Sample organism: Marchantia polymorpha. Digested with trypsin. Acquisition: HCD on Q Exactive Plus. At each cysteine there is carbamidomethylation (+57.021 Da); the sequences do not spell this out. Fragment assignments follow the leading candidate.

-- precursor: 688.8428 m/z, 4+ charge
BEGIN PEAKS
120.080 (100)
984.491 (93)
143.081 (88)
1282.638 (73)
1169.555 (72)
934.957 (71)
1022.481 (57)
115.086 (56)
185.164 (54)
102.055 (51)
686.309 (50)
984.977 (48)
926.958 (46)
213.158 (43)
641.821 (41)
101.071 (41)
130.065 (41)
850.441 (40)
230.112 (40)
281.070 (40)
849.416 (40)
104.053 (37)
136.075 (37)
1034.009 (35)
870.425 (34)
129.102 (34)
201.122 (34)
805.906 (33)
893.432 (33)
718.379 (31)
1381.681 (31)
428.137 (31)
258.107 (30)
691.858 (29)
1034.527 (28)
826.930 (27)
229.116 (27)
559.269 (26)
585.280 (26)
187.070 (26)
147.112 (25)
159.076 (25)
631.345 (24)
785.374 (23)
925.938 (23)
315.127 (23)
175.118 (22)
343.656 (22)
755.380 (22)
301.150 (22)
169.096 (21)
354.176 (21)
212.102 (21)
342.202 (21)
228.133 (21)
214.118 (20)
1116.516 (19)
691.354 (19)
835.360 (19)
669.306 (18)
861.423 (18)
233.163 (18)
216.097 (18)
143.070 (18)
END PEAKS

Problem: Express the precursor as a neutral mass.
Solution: Applying (m/z − 1.00728) × 4 yields 2751.342 Da.

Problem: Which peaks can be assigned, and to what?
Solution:
- 147.112: y1 +K
- 893.432: y7
- 1022.481: y8 +E
- 1169.555: y9 +F
- 585.280: y9^2+
- 1282.638: y10 +L
- 641.821: y10^2+
- 1381.681: y11 +V
- 691.354: y11^2+
- 755.380: y12^2+ +Q
- 805.906: y13^2+ +T
- 870.425: y14^2+ +E
- 934.957: y15^2+ +E
- 984.491: y16^2+ +V
- 1034.009: y17^2+ +V
- 143.081: b2 +AA
- 214.118: b3 +A
- 301.150: b4 +S
- 686.309: b8
- 785.374: b9 +V
- 129.102: y1-H2O
- 861.423: y14-H2O^2+
- 925.938: y15-H2O^2+
- 354.176: b5-H2O
- 115.086: a2
- 159.076: int AS
- 185.164: int VL-CO
- 187.070: int GE
- 201.122: int VE-CO
- 212.102: int TQ-H2O
- 213.158: int VL
- 216.097: int SAG
- 228.133: int QV
- 229.116: int VE
- 230.112: int TQ
- 258.107: int EQ
- 315.127: int GEQ
- 101.071: immonium Q
- 102.055: immonium E
- 120.080: immonium F
- 691.858: y11^2+ M+1

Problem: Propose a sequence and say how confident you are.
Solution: AAASAGEQVVEETQVLFEANEEFRK
Posterior probability: 0.99

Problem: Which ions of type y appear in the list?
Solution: y1, y7, y8, y9, y10, y11, y12, y13, y14, y15, y16 and y17.

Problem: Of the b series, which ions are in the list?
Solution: b2, b3, b4, b8 and b9.

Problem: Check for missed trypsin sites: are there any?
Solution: Yes; the enzyme missed 1, after R24.

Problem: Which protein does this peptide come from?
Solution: acetate--CoA ligase (AXG93_1793s1250, A0A176WHU6), residues 166 to 190 (other genes whose proteins hold it: 1).